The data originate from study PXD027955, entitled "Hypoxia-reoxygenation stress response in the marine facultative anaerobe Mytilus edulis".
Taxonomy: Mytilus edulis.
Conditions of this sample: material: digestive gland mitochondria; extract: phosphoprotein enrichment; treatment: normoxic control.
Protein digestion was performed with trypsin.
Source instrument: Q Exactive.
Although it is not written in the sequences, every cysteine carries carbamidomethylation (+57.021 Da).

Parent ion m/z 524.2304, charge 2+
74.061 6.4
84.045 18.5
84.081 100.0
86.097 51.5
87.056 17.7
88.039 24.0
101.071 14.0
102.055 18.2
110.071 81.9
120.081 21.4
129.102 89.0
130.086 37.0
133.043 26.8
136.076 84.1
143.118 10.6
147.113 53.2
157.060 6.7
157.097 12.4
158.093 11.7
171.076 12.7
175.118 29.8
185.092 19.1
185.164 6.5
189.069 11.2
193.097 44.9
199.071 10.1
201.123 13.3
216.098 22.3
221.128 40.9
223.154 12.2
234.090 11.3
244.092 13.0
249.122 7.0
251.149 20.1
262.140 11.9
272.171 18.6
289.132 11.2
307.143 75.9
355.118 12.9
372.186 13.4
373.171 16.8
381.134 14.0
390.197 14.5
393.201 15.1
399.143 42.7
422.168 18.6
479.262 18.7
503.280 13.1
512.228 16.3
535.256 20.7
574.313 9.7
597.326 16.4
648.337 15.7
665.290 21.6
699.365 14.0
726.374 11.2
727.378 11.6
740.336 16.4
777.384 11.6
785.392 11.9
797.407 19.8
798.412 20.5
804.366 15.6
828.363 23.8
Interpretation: NEDDAIQDK, probability 0.99
Modifications: none; Cleavages seen: 6 of 8; Neutral mass: 1046.446 Da
Matched peaks: 84.05: immonium E-H2O, 84.08: immonium K-NH3, 86.10: immonium L/I, 87.06: a(1), 88.04: immonium D, 101.07: immonium Q, 102.06: immonium E, 129.10: y(1)-H2O, 130.09: y(1)-NH3, 147.11: y(1), 216.10: a(2), 244.09: b(2), 262.14: y(2), 372.19: y(3)-H2O, 373.17: y(3)-NH3, 390.20: y(3), 503.28: y(4), 574.31: y(5), 804.37: y(7)
Probably co-isolated: CTHILDCK/2 at m/z 523.74, with 307.14: y(2), 399.14: b(3), 422.17: y(3), 512.23: b(4), 535.26: y(4), 648.34: y(5), 740.34: b(6), 785.39: y(6)